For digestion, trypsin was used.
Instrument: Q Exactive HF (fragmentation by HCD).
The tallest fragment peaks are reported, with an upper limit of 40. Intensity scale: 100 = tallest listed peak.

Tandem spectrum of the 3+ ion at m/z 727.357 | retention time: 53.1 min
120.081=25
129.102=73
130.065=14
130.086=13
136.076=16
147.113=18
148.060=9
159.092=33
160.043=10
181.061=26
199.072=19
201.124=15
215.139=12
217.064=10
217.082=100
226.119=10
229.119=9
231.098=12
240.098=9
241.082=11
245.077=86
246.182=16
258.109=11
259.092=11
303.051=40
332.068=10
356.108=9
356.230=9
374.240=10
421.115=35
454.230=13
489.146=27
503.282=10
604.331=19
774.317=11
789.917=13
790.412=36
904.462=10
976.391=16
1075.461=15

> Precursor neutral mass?
2179.049 Da, found by subtracting 1.00728 from the m/z and multiplying the difference by 3.

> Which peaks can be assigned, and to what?
147.113: y(1); 246.182: y(2); 374.240: y(3); 503.282: y(4); 604.331: y(5); 790.412: y(6); 789.917: y(13)++; 245.077: b(2); 489.146: b(4); 129.102: y(1)-H2O; 130.086: y(1)-NH3; 356.230: y(3)-H2O; 356.108: b(3)-H2O; 217.082: a(2); 201.124: DI-CO internal; 215.139: TL internal; 229.119: DI internal; 231.098: TE internal; 240.098: EQ-H2O internal; 241.082: EE-H2O internal; 258.109: EQ internal; 259.092: EE internal; 136.076: imm Y; 159.092: imm W

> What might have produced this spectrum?
1. DEEDIASRYPTLWTEQVK [confident]

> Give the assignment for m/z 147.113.
m/z 147.113 = y(1); the last residue (K), charge 1+.